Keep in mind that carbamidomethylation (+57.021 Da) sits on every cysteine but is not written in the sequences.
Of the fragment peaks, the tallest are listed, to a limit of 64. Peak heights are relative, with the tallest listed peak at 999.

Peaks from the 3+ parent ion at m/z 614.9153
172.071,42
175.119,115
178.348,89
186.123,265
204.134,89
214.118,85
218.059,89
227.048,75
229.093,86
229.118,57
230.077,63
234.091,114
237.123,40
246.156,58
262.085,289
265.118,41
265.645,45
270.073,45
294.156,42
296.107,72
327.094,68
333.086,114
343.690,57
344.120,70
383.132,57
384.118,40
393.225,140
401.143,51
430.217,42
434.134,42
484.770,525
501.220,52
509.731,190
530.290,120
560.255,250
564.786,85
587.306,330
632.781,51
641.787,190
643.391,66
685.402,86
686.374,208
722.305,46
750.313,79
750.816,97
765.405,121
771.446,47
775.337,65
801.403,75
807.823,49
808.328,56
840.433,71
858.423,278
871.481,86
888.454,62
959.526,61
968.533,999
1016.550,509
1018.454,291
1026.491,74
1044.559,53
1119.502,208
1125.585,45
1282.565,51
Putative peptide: GGNDGCYTCGDVGHFAR - 99%
Mods: only the fixed ones
Share of listed intensity explained: 46%
Bonds covered: 14 of 16
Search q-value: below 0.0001
Neutral mass: 1841.724 Da
Residues the ladder does not order: G1-N3
Ion assignments: 587.306 y5, 1018.454 y9, 858.423 y8, 560.255 y10++, 686.374 y6, 1119.502 y10, 641.787 y11++, 509.731 y9++, 393.225 y3, 175.119 y1, 333.086 int DGC, 750.816 y13++ isotope, 218.059 int GC, 229.093 b3, 750.313 y13++, 801.403 y7, 344.120 b4, 327.094 b4-NH3, 230.077 int ND, 246.156 y2, 343.690 y6++, 383.132 b5-H2O, 808.328 y14++ isotope, 501.220 y9-NH3++, 1282.565 y11, 632.781 y11-H2O++, 401.143 b5, 807.823 y14++, 265.645 y4++, 172.071 int GN, 294.156 y5++, 434.134 int TCGD, 265.118 int YT, 237.123 int YT-CO, 384.118 b5-NH3
Apparently also in the isolation window: TCPWLRPDGK [z=2] - 204.134 y2, 262.085 b2, 685.402 y6, 871.481 y7, 968.533 y8, 1026.491 b8

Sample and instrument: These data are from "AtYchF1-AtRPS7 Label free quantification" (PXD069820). The sample under study is from Arabidopsis thaliana. Label-free proteomics of Arabidopsis seedlings overexpressing AtYchF1 or AtRPS7 in their respective knockdown mutant backgrounds. Lines expressing interaction-deficient mutant forms are included to assess the functional significance of the YchF1–RPS7 interaction, with Columbia wild type as a control. Recorded for this sample: material: whole seedlings; time: 11 days old. Proteins were subjected to digestion with trypsin. Instrument = Orbitrap Fusion Lumos; fragmentation = HCD.